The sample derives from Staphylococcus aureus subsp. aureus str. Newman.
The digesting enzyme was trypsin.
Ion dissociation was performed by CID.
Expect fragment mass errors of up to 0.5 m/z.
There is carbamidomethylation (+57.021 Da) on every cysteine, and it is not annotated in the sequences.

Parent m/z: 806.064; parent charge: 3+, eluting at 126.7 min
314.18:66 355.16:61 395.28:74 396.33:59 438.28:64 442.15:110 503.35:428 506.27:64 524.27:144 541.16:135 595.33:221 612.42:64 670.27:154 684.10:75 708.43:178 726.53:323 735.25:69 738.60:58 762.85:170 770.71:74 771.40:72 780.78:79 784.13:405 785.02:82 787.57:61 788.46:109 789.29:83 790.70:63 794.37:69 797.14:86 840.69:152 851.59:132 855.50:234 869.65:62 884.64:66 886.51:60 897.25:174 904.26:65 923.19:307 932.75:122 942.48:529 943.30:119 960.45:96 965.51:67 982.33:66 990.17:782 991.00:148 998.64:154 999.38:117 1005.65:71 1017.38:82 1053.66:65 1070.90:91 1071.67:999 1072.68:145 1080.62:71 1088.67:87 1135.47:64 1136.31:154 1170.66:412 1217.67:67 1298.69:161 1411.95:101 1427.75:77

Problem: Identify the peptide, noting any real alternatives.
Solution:
#1 GYRREEVDAFLDDIIADYQK | 99%

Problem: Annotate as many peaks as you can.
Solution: 438.28: y3, 965.51: y8, 1080.62: y9, 541.16: y9^2, 1411.95: y12, 942.48: y16^2, 1005.65: b8, 503.35: b8^2, 612.42: b10^2, 726.53: b12^2, 784.13: b13^2, 840.69: b14^2, 897.25: b15^2, 932.75: b16^2, 990.17: b17^2, 1071.67: b18^2, 1135.47: b19^2

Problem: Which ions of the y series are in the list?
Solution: y3, y8, y9, y12 and y16.

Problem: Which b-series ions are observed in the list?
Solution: b8, b10, b12, b13, b14, b15, b16, b17, b18 and b19.